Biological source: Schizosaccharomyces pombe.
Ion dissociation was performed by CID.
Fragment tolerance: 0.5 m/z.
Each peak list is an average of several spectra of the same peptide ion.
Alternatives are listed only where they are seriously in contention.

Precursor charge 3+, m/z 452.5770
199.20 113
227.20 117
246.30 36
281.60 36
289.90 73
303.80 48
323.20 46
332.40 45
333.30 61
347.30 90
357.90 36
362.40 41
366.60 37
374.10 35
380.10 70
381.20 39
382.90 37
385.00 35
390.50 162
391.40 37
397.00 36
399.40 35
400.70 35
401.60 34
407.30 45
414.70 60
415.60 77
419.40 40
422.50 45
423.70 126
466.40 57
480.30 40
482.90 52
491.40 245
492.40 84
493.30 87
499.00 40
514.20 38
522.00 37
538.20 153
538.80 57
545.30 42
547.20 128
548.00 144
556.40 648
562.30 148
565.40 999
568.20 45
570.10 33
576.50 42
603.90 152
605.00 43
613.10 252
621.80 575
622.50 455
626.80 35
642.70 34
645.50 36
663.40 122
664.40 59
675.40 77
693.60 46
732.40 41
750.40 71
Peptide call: ILEHISTATGGEK, confident
Modifications: none; Formula: C58H98N16O21; Bonds covered: 8 of 12; From protein: DNA repair/transcription protein mms19 (mms19, Q9UTR1); Residues: 867-879; Order not shown by the fragments: E3-H4, T9-G10, G11-K13
Ion assignments:
199.20  a2
227.20  b2
333.30  y3
347.30  b6(2+)
491.40  y5
492.40  y5 iso1
493.30  b4
556.40  y11-H2O(2+)
562.30  y6
565.40  y11(2+)
613.10  y12-H2O(2+)
621.80  y12(2+)
663.40  y7
664.40  y7 iso1
750.40  y8